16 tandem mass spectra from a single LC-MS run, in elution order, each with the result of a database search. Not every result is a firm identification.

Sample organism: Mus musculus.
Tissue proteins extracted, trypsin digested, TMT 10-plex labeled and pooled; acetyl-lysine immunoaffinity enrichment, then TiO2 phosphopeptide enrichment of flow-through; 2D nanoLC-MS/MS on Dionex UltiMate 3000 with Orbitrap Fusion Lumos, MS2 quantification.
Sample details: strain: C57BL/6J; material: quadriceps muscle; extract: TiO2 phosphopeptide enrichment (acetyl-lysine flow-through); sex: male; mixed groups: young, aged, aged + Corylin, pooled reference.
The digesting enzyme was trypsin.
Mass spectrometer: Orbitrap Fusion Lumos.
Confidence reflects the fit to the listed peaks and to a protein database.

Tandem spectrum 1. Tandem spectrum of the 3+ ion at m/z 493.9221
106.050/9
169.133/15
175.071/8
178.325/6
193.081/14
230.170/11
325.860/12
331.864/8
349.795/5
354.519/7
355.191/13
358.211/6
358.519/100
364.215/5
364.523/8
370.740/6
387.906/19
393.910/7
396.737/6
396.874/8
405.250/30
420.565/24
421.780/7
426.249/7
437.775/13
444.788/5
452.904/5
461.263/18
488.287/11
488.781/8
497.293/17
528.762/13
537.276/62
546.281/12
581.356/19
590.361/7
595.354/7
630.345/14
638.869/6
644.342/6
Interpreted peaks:
* 106.050 = y1
* 175.071 = y2-H2O
* 193.081 = y2
* 230.170 = intact tag
* 370.740 = b4 2+
* 405.250 = b5-H3PO4 2+
* 461.263 = p-H3PO4 3+
* 497.293 = b7-H3PO4 2+
* 537.276 = b7-H2O 2+
* 546.281 = b7 2+
* 595.354 = b9-H3PO4 2+
* 638.869 = b10-H3PO4 2+
* 644.342 = b9 2+
Call: [TMT6plex]-TRPRS[Phospho]PSPVSS
Reliability: fairly confident
Not ruled out: [TMT6plex]-TRPRSPS[Phospho]PVSS (doubtful)
Too few site-determining ions to place the modification firmly.
Chemical formula: C56[13C]4H104N18[15N]O22P; Mass error: -0.1 ppm; From protein: Titin (Ttn, A2ASS6); Position in protein: 34103-34113; Precursor neutral mass: 1478.744 Da

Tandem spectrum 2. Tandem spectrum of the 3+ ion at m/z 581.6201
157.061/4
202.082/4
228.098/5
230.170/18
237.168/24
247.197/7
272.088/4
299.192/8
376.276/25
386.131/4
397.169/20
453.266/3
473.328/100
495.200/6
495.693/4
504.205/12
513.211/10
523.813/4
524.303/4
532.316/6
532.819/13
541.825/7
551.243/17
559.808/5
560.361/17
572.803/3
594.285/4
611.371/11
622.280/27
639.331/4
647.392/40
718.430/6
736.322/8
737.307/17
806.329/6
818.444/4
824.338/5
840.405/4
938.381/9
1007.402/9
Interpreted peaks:
* 202.082 = int. SN
* 230.170 = intact tag
* 237.168 = y2 2+
* 376.276 = y1
* 397.169 = b1
* 453.266 = b3-H3PO4
* 473.328 = y2
* 524.303 = b4-H3PO4
* 551.243 = b3
* 560.361 = y3
* 594.285 = a4
* 622.280 = b4
* 639.331 = b5-H3PO4
* 647.392 = y4
* 718.430 = y5
* 737.307 = b5
* 806.329 = b6-H2O
* 824.338 = b6
* 840.405 = b7-H3PO4
* 938.381 = b7
* 1007.402 = b8-H2O
Call: [TMT6plex]-S[Phospho]PGAN[Deamidated]SNSASSPK[TMT6plex]
Reliability: fairly confident
Not ruled out: none in contention
Chemical formula: C63[13C]8H118N17[15N]2O29P; Mass error: +5.5 ppm; From protein: Nascent polypeptide-associated complex subunit alpha, muscle-specific form (Naca, P70670); Position in protein: 1807-1819; Precursor neutral mass: 1741.838 Da

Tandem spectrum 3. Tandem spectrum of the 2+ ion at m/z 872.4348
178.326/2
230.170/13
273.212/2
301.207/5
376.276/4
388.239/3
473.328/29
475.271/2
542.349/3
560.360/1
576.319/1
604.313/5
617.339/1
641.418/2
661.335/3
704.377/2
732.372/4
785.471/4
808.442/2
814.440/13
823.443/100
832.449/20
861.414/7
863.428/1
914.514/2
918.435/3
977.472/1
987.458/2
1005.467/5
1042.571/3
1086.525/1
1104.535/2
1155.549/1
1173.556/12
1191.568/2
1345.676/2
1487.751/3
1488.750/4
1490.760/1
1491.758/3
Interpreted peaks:
* 230.170 = intact tag
* 273.212 = a1
* 301.207 = b1
* 376.276 = y1
* 388.239 = b2
* 473.328 = y2
* 475.271 = b3
* 542.349 = y3-H2O
* 560.360 = y3
* 576.319 = a4
* 604.313 = b4
* 641.418 = y4-H2O
* 661.335 = b5
* 704.377 = a6
* 732.372 = b6
* 785.471 = y6-H3PO4
* 823.443 = p-H3PO4 2+
* 861.414 = b7
* 863.428 = p-H2O 2+
* 914.514 = y7-H3PO4
* 918.435 = b8
* 987.458 = b9-H3PO4
* 1042.571 = y9-H3PO4
* 1086.525 = b10-H3PO4
* 1173.556 = b11-H3PO4
* 1345.676 = y12-H3PO4
Call: [TMT6plex]-ASSEGAQ[Deamidated]GS[Phospho]VSPK[TMT6plex]
Reliability: fairly confident
Not ruled out: none in contention
Chemical formula: C64[13C]8H121N16[15N]2O29P; Mass error: +3.3 ppm; From protein: LIM domain-binding protein 3 (Ldb3, Q9JKS4); Position in protein: 169-181; Precursor neutral mass: 1742.855 Da

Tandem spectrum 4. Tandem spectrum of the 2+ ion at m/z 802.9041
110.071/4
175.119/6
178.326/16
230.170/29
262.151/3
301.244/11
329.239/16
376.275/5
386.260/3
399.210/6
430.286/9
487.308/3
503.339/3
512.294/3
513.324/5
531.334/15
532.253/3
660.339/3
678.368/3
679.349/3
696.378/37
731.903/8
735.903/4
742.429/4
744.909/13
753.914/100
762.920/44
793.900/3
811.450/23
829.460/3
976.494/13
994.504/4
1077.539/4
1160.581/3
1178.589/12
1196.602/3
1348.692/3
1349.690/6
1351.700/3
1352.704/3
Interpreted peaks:
* 110.071 = immonium H
* 175.119 = y1
* 230.170 = intact tag
* 262.151 = y2
* 301.244 = a1
* 329.239 = b1
* 399.210 = y3
* 430.286 = b2
* 503.339 = a3
* 512.294 = y4
* 513.324 = b3-H2O
* 531.334 = b3
* 678.368 = y6-H2O
* 679.349 = y6-NH3
* 696.378 = y6
* 742.429 = b5
* 753.914 = p-H3PO4 2+
* 793.900 = p-H2O 2+
* 811.450 = b6-H3PO4
* 976.494 = y9-H3PO4
* 1077.539 = y10-H3PO4
* 1178.589 = y11-H3PO4
Call: [TMT6plex]-VTTPNS[Phospho]PSLHSR
Reliability: confident
Not ruled out: none in contention
Chemical formula: C62[13C]4H111N19[15N]O24P; Mass error: +0.9 ppm; From protein: Protein cordon-bleu (Cobl, Q5NBX1); Position in protein: 289-300; Precursor neutral mass: 1603.794 Da

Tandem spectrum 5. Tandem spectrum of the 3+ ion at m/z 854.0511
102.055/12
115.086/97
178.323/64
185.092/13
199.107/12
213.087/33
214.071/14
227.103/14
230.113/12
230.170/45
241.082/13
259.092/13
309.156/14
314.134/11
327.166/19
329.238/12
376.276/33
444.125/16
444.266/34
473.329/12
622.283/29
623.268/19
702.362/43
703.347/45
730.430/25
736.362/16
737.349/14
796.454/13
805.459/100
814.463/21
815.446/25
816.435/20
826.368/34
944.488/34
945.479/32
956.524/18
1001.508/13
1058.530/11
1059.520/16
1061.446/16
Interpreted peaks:
* 102.055 = immonium E
* 213.087 = y2-H2O
* 230.170 = intact tag
* 309.156 = int. PPN
* 314.134 = int. TPD
* 329.238 = b1
* 444.266 = b2
* 622.283 = y6-H2O
* 623.268 = y6-NH3
* 702.362 = b5
* 737.349 = y7
* 815.446 = b6
* 944.488 = b7
* 1001.508 = b8
* 1058.530 = b9
Call: [TMT6plex]-VDGSNLEGGSQQGPST[Phospho]PPNTPDP
Reliability: tentative
Not ruled out: [TMT6plex]-VDGSNLEGGS[Phospho]QQGPSTPPNTPDP (doubtful); [TMT6plex]-VDGSNLEGGSQQGPS[Phospho]TPPNTPDP (doubtful)
Too few site-determining ions to place the modification firmly.
From protein: Myozenin-2 (Myoz2, Q9JJW5); Position in protein: 92-114; Precursor neutral mass: 2559.131 Da

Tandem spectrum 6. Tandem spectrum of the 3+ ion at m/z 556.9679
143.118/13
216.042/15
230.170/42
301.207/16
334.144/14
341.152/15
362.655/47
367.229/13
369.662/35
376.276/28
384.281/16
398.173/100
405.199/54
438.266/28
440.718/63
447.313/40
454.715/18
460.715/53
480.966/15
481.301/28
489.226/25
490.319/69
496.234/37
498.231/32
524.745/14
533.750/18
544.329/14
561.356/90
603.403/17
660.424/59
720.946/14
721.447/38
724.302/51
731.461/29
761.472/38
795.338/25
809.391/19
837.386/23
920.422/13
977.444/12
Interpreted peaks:
* 216.042 = immonium Y(ph)
* 230.170 = intact tag
* 334.144 = b3 2+
* 362.655 = b4 2+
* 367.229 = b1
* 447.313 = y2
* 460.715 = b6-H2O 2+
* 489.226 = b7-H2O 2+
* 498.231 = b7 2+
* 544.329 = y3-NH3
* 561.356 = y3
* 724.302 = b4
* 731.461 = y5
* 809.391 = a5
* 837.386 = b5
* 920.422 = b6-H2O
* 977.444 = b7-H2O
Call: [TMT6plex]-HY[Phospho]GGLTGLNK[TMT6plex]A
Reliability: confident
Not ruled out: none in contention
Chemical formula: C66[13C]8H120N17[15N]2O22P; Mass error: +1.0 ppm; Precursor neutral mass: 1667.882 Da

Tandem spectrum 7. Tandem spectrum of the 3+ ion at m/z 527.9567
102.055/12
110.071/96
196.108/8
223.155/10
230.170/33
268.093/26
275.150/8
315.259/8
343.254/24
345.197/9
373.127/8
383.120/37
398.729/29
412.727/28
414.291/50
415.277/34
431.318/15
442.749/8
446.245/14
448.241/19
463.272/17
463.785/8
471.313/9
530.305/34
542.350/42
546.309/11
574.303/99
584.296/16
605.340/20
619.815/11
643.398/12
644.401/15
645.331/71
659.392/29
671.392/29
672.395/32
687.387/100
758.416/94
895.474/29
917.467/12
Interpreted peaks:
* 102.055 = immonium E
* 110.071 = immonium H
* 230.170 = intact tag
* 412.727 = b5 2+
* 448.241 = y7 2+
* 546.309 = a3
* 574.303 = b3
* 645.331 = y5
* 659.392 = a4
* 687.387 = b4
* 758.416 = y6
* 895.474 = y7
Call: [TMT6plex]-SQELHLR[Deamidated]PESR
Reliability: tentative
Not ruled out: none in contention
Precursor neutral mass: 1580.848 Da

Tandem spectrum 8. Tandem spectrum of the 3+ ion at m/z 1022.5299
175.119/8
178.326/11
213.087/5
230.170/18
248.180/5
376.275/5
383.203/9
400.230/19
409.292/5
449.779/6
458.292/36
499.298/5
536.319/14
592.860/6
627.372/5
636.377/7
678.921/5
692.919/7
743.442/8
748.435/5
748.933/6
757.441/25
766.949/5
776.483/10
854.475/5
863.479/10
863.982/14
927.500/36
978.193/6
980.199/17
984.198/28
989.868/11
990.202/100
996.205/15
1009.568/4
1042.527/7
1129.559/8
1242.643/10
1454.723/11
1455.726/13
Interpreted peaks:
* 175.119 = y1
* 230.170 = intact tag
* 383.203 = y3-NH3
* 400.230 = y3
* 449.779 = b4-NH3 2+
* 458.292 = b4 2+
* 499.298 = y4
* 536.319 = b6-H3PO4 2+
* 592.860 = b7-H3PO4 2+
* 636.377 = b8-H3PO4 2+
* 692.919 = b9-H3PO4 2+
* 757.441 = b10-H3PO4 2+
* 863.479 = b12-H3PO4 2+
* 863.982 = b12-H3PO4 2+ isotope
* 927.500 = y9
Call: [TMT6plex]-RGK[TMT6plex]DSS[Phospho]ISLEPDLSNGGSNIVPQR via the M+1 peak
Reliability: leaning
Not ruled out: [TMT6plex]-RGK[TMT6plex]DS[Phospho]SISLEPDLSNGGSNIVPQR via the M+1 peak (doubtful)
Too few site-determining ions to place the modification firmly.
From protein: Cardiomyopathy-associated protein 5 (Cmya5, Q70KF4); Position in protein: 261-284; Precursor neutral mass: 3064.568 Da (M+1 peak)

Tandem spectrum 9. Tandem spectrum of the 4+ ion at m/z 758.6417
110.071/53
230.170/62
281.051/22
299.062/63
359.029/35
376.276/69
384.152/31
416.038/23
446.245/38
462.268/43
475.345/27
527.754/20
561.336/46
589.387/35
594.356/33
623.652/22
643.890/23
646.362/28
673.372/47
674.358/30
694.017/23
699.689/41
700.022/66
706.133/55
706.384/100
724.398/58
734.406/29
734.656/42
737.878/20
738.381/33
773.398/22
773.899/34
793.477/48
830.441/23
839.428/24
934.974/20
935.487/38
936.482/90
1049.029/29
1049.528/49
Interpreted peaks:
* 110.071 = immonium H
* 230.170 = intact tag
* 446.245 = b2
* 462.268 = y4
* 527.754 = b7 2+
* 561.336 = y5
* 623.652 = b13 3+
* 673.372 = b4
* 699.689 = b15 3+
* 700.022 = b15 3+ isotope
* 706.384 = y6-H2O
* 724.398 = y6
* 934.974 = b13 2+
* 935.487 = y8
* 1049.029 = b15 2+
* 1049.528 = b15 2+ isotope
Call: [TMT6plex]-TDLNHEN[Deamidated]LK[TMT6plex]GGDDLDPNYVLSSR
Reliability: leaning
Not ruled out: [TMT6plex]-TDLN[Deamidated]HENLK[TMT6plex]GGDDLDPNYVLSSR (doubtful)
Too few site-determining ions to place the modification firmly.
From protein: Creatine kinase M-type (Ckm, P07310); Position in protein: 108-130; Precursor neutral mass: 3030.538 Da

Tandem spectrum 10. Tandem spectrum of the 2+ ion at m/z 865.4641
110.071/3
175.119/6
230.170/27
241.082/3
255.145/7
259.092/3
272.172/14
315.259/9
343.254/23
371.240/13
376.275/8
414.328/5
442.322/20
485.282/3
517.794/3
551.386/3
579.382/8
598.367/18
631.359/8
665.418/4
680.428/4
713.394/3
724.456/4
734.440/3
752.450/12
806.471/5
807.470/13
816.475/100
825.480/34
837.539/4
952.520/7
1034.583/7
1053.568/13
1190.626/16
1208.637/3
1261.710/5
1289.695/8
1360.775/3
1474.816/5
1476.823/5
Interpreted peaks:
* 110.071 = immonium H
* 175.119 = y1
* 230.170 = intact tag
* 255.145 = y2-NH3
* 272.172 = y2
* 315.259 = a1
* 343.254 = b1
* 371.240 = y3
* 414.328 = a2
* 442.322 = b2
* 485.282 = y4
* 517.794 = b8-H3PO4 2+
* 551.386 = a3
* 579.382 = b3
* 598.367 = y5
* 631.359 = b10-H3PO4 2+
* 680.428 = b4
* 713.394 = y6
* 806.471 = b6-H3PO4
* 816.475 = p-H3PO4 2+
* 952.520 = y9-H3PO4
* 1034.583 = b8-H3PO4
* 1053.568 = y10-H3PO4
* 1190.626 = y11-H3PO4
* 1261.710 = b10-H3PO4
* 1289.695 = y12-H3PO4
* 1360.775 = b11-H3PO4
Call: [TMT6plex]-LVHTGS[Phospho]LN[Deamidated]INVPR
Reliability: fairly confident
Not ruled out: none in contention
Chemical formula: C70[13C]4H126N20[15N]O24P; Mass error: +0.6 ppm; From protein: 3',5'-cyclic-AMP phosphodiesterase 4A (Pde4a, O89084); Position in protein: 328-340; Precursor neutral mass: 1728.914 Da

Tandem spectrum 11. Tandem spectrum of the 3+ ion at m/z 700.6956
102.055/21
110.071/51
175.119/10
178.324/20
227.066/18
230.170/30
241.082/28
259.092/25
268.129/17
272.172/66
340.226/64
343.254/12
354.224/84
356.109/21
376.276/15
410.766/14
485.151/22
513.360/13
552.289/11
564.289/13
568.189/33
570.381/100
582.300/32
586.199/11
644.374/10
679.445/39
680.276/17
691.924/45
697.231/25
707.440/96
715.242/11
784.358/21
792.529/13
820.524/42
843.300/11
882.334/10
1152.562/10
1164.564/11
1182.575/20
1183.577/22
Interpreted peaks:
* 110.071 = immonium H
* 175.119 = y1
* 230.170 = intact tag
* 272.172 = y2
* 343.254 = b1
* 354.224 = b5 2+
* 410.766 = b6 2+
* 513.360 = b3
* 570.381 = b4
* 582.300 = y6-H3PO4
* 679.445 = a5
* 680.276 = y6
* 707.440 = b5
* 784.358 = y8-H3PO4
* 792.529 = a6
* 820.524 = b6
* 882.334 = y8
* 1182.575 = y12-H3PO4
* 1183.577 = y12-H3PO4 isotope
Call: [TMT6plex]-LLGGHLPSTLSDGPSS[Phospho]PR
Reliability: fairly confident
Not ruled out: [TMT6plex]-LLGGHLPSTLSDGPS[Phospho]SPR (doubtful)
Too few site-determining ions to place the modification firmly.
Chemical formula: C85[13C]4H148N24[15N]O31P; Mass error: +1.6 ppm; From protein: Cdc42-interacting protein 4 (Trip10, Q8CJ53); Position in protein: 336-353; Precursor neutral mass: 2099.065 Da

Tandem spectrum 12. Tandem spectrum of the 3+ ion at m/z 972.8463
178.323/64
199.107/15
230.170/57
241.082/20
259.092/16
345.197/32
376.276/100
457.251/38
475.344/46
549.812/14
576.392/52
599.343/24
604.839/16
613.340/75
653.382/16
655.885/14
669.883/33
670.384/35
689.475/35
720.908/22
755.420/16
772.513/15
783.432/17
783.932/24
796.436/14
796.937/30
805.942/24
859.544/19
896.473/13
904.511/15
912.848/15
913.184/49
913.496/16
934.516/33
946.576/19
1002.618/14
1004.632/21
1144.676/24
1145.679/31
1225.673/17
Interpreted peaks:
* 199.107 = int. PT
* 230.170 = intact tag
* 345.197 = b1
* 376.276 = y1
* 457.251 = b6 2+
* 475.344 = y2
* 576.392 = y3
* 604.839 = y9 2+
* 613.340 = b9 2+
* 669.883 = b10 2+
* 670.384 = b10 2+ isotope
* 689.475 = y4
* 772.513 = y5-CH4SO
* 796.937 = y13-H3PO4 2+
* 859.544 = y6-CH4SO
* 896.473 = b6-NH3
* 913.496 = b6
* 946.576 = y7-CH4SO
* 1144.676 = y9-CH4SO
* 1145.679 = y9-CH4SO isotope
* 1225.673 = b9
Call: [TMT6plex]-DIRPSDIAQITST[Phospho]PTSSM[Oxidation]LTVK[TMT6plex] via the M+1 peak
Reliability: tentative
Not ruled out: [TMT6plex]-DIRPSDIAQITS[Phospho]TPTSSM[Oxidation]LTVK[TMT6plex] via the M+1 peak (doubtful); [TMT6plex]-DIRPSDIAQITSTPTS[Phospho]SM[Oxidation]LTVK[TMT6plex] via the M+1 peak (doubtful); [TMT6plex]-DIRPSDIAQIT[Phospho]STPTSSM[Oxidation]LTVK[TMT6plex] via the M+1 peak (doubtful)
Too few site-determining ions to place the modification firmly.
Precursor neutral mass: 2915.517 Da (M+1 peak)

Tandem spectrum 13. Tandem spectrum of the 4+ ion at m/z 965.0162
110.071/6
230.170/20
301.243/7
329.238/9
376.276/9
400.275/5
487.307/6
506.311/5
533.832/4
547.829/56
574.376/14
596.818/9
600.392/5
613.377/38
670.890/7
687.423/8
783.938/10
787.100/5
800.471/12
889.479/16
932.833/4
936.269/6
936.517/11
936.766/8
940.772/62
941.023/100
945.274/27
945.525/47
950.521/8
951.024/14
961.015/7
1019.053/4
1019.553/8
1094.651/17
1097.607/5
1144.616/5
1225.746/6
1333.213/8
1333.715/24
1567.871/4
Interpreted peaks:
* 110.071 = immonium H
* 230.170 = intact tag
* 301.243 = a1
* 329.238 = b1
* 376.276 = y1
* 400.275 = b2
* 487.307 = b3
* 506.311 = b8 2+
* 547.829 = b9-H2O 2+
* 574.376 = y3
* 600.392 = b4
* 613.377 = y9 2+
* 670.890 = y10 2+
* 687.423 = b5
* 783.938 = y12 2+
* 800.471 = y5
* 1094.651 = b9-H2O
* 1225.746 = y9
Call: [TMT6plex]-VASLSPARTPPASLYHGY[Phospho]LPEN[Deamidated]GVLRPEPTK[TMT6plex]
Reliability: leaning
Not ruled out: [TMT6plex]-VASLSPART[Phospho]PPASLYHGYLPENGVLRPEPTK[TMT6plex] via the M+1 peak (doubtful)
From protein: Synaptopodin (Synpo, Q8CC35); Position in protein: 761-791; Precursor neutral mass: 3856.036 Da

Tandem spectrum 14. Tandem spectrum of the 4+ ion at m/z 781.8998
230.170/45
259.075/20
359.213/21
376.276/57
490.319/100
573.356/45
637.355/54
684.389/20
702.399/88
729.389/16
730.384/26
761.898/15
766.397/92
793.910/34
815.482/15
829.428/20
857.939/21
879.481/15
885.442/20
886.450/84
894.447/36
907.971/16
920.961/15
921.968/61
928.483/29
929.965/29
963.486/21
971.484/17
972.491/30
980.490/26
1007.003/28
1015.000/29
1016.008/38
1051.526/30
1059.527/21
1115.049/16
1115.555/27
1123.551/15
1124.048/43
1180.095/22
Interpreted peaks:
* 230.170 = intact tag
* 359.213 = b1
* 376.276 = y1
* 490.319 = y2
* 729.389 = b10 2+
* 730.384 = b4
* 793.910 = b11 2+
* 829.428 = b12 2+
Call: [TMT6plex]-ELEEISERLEEASGATSAQIEMNK[TMT6plex] via the M+2 peak
Reliability: tentative
Not ruled out: [TMT6plex]-ELEEISERLEEASGATSAQ[Deamidated]IEMNK[TMT6plex] via the M+1 peak (doubtful)
The extra dalton could be deamidation or an isotope peak.
From protein: Myosin, heavy polypeptide 13, skeletal muscle (Myh13, B1AR69); Position in protein: 1146-1169; Precursor neutral mass: 3123.570 Da (M+2 peak)

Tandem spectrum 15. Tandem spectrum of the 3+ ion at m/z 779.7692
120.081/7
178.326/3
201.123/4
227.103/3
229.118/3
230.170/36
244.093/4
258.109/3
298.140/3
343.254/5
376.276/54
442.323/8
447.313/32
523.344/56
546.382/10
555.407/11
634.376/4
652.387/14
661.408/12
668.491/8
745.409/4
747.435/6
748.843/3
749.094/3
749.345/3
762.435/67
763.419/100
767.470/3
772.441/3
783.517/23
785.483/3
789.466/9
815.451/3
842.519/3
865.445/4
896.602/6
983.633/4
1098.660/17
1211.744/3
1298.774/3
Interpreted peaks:
* 230.170 = intact tag
* 343.254 = b1
* 376.276 = y1
* 442.323 = b2
* 447.313 = y2
* 546.382 = y3
* 555.407 = b3
* 661.408 = y4
* 668.491 = b4
* 772.441 = y5-NH3
* 783.517 = b5
* 789.466 = y5
* 896.602 = b6
* 983.633 = b7
* 1098.660 = b8
* 1211.744 = b9
* 1298.774 = b10
Call: [TMT6plex]-LVLLDLSDISC[Methylthio]VQDVAK[TMT6plex] via the M+2 peak
Reliability: confident
Not ruled out: none in contention
Chemical formula: C97[13C]8H181N21[15N]2O31S2; From protein: Dehydrogenase/reductase SDR family member 7C (Dhrs7c, Q8CHS7); Position in protein: 95-111; Precursor neutral mass: 2336.286 Da (M+2 peak)

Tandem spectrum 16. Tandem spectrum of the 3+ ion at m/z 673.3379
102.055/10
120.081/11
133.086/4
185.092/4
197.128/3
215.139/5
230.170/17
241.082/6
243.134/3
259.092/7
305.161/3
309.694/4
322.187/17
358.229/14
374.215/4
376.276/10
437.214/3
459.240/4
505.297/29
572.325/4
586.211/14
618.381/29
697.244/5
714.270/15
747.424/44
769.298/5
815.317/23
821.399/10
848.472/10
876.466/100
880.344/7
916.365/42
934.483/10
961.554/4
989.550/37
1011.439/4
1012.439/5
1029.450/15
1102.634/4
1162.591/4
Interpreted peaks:
* 102.055 = immonium E
* 120.081 = immonium F
* 197.128 = int. LT-H2O
* 215.139 = int. LT
* 230.170 = intact tag
* 241.082 = int. EE-H2O
* 243.134 = int. LE
* 259.092 = int. EE
* 305.161 = y2-NH3
* 322.187 = y2
* 358.229 = b1
* 437.214 = y3
* 505.297 = b2
* 586.211 = y4
* 618.381 = b3
* 697.244 = y5-NH3
* 714.270 = y5
* 747.424 = b4
* 815.317 = y6
* 848.472 = a5
* 876.466 = b5
* 916.365 = y7
* 961.554 = a6
* 989.550 = b6
* 1011.439 = y8-H2O
* 1012.439 = y8-H2O isotope
* 1029.450 = y8
* 1102.634 = b7
Call: [TMT6plex]-QFLEELLTTQC[Methylthio]DRF
Reliability: confident
Not ruled out: none in contention
Chemical formula: C86[13C]4H141N20[15N]O27S2; Mass error: +3.3 ppm; Precursor neutral mass: 2016.992 Da